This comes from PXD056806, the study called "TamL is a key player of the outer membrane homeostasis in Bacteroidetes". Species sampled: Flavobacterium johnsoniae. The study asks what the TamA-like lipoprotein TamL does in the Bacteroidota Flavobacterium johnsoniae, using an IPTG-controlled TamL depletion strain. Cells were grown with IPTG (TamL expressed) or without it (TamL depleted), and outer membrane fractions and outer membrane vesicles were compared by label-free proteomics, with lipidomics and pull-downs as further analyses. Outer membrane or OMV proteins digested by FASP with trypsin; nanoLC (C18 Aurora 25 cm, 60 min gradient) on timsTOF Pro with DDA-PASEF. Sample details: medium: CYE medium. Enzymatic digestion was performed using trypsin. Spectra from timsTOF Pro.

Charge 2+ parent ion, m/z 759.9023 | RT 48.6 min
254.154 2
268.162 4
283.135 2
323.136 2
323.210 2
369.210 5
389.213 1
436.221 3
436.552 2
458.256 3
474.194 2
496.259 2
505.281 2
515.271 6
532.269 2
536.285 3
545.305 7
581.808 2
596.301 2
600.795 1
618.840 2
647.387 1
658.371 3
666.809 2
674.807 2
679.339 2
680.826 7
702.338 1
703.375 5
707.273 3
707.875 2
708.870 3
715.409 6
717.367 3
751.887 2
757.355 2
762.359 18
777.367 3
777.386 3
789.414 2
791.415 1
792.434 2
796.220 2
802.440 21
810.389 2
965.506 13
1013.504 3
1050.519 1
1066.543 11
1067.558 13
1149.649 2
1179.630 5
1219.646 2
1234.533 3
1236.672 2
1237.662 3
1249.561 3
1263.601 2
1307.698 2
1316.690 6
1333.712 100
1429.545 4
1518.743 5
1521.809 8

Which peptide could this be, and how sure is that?
NAPGITYSGIGVNGAK
Reliability: secure, 99%

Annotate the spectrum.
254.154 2 unknown
268.162 4 unknown
283.135 2 b(3)
323.136 2 b(4)-NH3
323.210 2 unknown
369.210 5 int(PGIT)
389.213 1 y(4)
436.221 3 b(5)-NH3
436.552 2 unknown
458.256 3 unknown
474.194 2 unknown
496.259 2 unknown
505.281 2 unknown
515.271 6 unknown
532.269 2 unknown
536.285 3 b(6)-H2O
545.305 7 y(6)
581.808 2 y(12)-NH3++
596.301 2 unknown
600.795 1 unknown
618.840 2 y(13)++
647.387 1 unknown
658.371 3 unknown
666.809 2 unknown
674.807 2 unknown
679.339 2 unknown
680.826 7 unknown
702.338 1 unknown
703.375 5 unknown
707.273 3 unknown
707.875 2 unknown
708.870 3 unknown
715.409 6 y(8)
717.367 3 b(7)
751.887 2 unknown
757.355 2 unknown
762.359 18 unknown
777.367 3 unknown
777.386 3 unknown
789.414 2 unknown
791.415 1 unknown
792.434 2 unknown
796.220 2 unknown
802.440 21 y(9)
810.389 2 unknown
965.506 13 y(10)
1013.504 3 b(11)-H2O
1050.519 1 unknown
1066.543 11 y(11)
1067.558 13 unknown
1149.649 2 unknown
1179.630 5 y(12)
1219.646 2 y(13)-NH3
1234.533 3 unknown
1236.672 2 y(13)
1237.662 3 unknown
1249.561 3 unknown
1263.601 2 unknown
1307.698 2 unknown
1316.690 6 y(14)-NH3
1333.712 100 y(14)
1429.545 4 unknown
1518.743 5 unknown
1521.809 8 unknown

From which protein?
LysM domain-containing protein (SAMN05444388_103230, A0A1M5KVG6), residues 305 to 320.